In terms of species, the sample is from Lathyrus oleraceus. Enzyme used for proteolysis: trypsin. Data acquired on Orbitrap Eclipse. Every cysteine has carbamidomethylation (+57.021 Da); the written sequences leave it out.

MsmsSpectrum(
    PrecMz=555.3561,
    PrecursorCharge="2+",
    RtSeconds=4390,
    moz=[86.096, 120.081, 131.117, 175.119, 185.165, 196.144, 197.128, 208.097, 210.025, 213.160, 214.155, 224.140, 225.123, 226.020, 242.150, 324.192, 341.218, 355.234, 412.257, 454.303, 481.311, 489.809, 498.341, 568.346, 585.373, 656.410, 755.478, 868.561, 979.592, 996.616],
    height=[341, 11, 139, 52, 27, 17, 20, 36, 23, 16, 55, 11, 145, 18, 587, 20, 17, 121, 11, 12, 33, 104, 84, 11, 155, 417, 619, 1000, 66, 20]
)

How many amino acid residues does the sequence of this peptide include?
The peptide is 10 residues long.

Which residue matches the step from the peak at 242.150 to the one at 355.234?
The residue mass of leucine or isoleucine (L/I) is 113.084, which matches the gap of 113.084.

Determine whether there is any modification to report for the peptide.
No, there is none to report.

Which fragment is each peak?
175.119 = y1, 498.341 = y4, 585.373 = y5, 656.410 = y6, 755.478 = y7, 868.561 = y8, 996.616 = y9, 242.150 = b2, 355.234 = b3, 454.303 = b4, 481.311 = y4-NH3, 568.346 = y5-NH3, 979.592 = y9-NH3, 489.809 = y9-H2O(2+), 224.140 = b2-H2O, 225.123 = b2-NH3, 214.155 = a2, 185.165 = IV-CO internal, 213.160 = IV internal, 341.218 = QIV internal, 412.257 = QIVA internal, 86.096 = immonium L/I

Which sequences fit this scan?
{"IQIVASPLIR": 0.99}

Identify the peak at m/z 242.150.
m/z 242.150 is identified as b2, representing the first 2 residues (IQ), charge 1+.

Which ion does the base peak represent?
mz=868.561; ion=y8; description=the last 8 residues (IVASPLIR), charge 1+

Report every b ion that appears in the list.
b2, b3 and b4.